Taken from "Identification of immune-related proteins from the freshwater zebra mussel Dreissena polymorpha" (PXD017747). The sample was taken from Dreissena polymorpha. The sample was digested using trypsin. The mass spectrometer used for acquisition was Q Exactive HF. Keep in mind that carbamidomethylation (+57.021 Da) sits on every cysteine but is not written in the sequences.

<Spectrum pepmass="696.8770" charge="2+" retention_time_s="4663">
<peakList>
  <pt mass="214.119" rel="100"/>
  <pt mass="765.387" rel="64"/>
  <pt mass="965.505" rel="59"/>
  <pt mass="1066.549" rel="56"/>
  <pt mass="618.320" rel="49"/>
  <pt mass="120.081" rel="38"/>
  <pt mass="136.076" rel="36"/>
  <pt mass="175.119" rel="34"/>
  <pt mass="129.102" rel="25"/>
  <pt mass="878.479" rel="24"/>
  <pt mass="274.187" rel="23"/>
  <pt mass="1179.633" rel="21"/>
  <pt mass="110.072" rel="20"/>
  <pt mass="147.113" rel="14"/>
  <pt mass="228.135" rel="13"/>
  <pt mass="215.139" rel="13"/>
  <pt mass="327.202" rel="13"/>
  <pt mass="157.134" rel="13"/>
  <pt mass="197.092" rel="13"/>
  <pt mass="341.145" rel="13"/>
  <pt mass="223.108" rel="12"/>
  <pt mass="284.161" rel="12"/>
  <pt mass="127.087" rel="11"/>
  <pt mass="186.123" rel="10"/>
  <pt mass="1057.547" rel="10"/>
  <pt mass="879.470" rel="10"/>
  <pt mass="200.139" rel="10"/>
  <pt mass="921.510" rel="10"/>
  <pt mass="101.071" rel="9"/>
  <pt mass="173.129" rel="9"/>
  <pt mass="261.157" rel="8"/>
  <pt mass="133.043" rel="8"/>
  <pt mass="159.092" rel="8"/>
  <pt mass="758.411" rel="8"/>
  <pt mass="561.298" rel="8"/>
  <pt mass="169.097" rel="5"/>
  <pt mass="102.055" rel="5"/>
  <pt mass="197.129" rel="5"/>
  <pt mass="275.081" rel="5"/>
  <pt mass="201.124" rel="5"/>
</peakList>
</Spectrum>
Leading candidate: VNLTSLFGASEVR
Match confidence: 0.99
Protein's organism: Dreissena polymorpha
Measured neutral mass: 1391.739 Da
Order not fixed by the main ion series: V1-N2, A9-E11
Fragment ions:
imm. E	102.06
imm. F	120.08
SL-CO internal	173.13
y(1)+	175.12
a(2)+	186.12
b(2)-NH3+	197.09
LT-H2O internal	197.13
NL-CO internal	200.14
SL internal	201.12
b(2)+	214.12
LT internal	215.14
NL internal	228.14
LF internal	261.16
y(2)+	274.19
b(3)+	327.20
y(5)+	561.30
y(6)+	618.32
b(7)-NH3+	758.41
y(7)+	765.39
y(8)+	878.48
y(9)+	965.51
y(10)+	1066.55
y(11)+	1179.63